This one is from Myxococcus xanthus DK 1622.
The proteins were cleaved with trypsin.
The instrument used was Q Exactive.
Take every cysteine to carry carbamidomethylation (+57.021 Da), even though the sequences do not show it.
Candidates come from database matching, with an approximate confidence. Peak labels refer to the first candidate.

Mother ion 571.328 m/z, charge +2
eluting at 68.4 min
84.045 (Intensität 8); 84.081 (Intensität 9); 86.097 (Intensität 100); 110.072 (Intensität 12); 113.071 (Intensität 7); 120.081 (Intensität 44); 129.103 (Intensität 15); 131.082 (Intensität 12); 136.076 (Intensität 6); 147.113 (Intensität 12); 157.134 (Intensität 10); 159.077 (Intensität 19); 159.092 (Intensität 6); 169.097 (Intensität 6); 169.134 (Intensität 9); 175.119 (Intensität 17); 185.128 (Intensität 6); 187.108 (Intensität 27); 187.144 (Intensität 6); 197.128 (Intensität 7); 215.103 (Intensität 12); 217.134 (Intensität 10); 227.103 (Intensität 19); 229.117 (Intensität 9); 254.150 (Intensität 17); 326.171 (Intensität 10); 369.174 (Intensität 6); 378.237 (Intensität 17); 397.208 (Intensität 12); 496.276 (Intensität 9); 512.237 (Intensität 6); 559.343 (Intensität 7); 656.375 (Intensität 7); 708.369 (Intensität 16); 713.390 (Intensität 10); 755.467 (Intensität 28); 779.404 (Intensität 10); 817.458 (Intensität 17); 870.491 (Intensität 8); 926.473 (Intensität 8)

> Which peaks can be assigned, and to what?
| m/z | ion |
|---|---|
| 147.113 | y1 |
| 559.343 | y5 |
| 755.467 | y7 |
| 378.237 | y7²⁺ |
| 870.491 | y8 |
| 159.077 | b2 |
| 129.103 | y1-H2O |
| 254.150 | b3-H2O |
| 369.174 | b4-H2O |
| 131.082 | a2 |
| 326.171 | int(LDP) |
| 397.208 | int(PVEA) |
| 496.276 | int(PVEAV) |
| 84.045 | imm. E-H2O |
| 84.081 | imm. K-NH3 |
| 86.097 | imm. L/I |

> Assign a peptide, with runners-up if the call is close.
#1 GTLDPVEAVLK - 0.99

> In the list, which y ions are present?
y1, y5, y7 and y8.

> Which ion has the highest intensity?
The signal at m/z 86.097 corresponds to imm. L/I, namely the immonium ion of leucine or isoleucine.

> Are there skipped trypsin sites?
Count: 0.

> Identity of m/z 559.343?
The peak at m/z 559.343 is the ion y5, which here means the last 5 residues (EAVLK), charge 1+.